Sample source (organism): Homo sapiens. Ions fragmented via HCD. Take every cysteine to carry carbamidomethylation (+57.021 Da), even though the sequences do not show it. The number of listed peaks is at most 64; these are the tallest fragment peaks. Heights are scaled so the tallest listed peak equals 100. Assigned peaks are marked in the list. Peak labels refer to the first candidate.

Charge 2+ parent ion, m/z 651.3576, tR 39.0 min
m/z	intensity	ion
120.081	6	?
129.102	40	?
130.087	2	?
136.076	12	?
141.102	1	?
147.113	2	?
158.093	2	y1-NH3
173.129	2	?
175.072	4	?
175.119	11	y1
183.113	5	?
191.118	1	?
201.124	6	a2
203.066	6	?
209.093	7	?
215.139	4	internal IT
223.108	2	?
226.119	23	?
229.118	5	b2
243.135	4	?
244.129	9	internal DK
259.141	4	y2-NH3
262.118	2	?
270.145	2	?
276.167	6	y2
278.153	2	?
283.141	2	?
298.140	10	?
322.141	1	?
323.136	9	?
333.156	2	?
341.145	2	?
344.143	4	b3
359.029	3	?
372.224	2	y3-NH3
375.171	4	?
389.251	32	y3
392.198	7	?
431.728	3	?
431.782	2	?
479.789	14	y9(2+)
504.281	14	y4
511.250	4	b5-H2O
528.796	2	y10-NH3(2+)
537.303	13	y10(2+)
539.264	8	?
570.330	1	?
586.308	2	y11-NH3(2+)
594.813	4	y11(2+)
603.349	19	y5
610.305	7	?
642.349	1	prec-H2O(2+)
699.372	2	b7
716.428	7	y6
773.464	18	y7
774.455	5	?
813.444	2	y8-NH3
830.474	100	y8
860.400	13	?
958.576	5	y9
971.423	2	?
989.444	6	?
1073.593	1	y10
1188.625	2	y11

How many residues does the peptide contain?
Peptide length = 12 residues.

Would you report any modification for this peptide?
No.

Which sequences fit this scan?
1. LDDKGGLVDITR - 99%

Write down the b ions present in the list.
b2, b3 and b7.

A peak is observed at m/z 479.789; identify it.
The peak at m/z 479.789 comes from y9(2+), that is, the last 9 residues (KGGLVDITR), charge 2+.

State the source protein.
Cysteine-rich secretory protein LCCL domain-containing 2 (CRISPLD2, Q9H0B8), residues 341 to 352.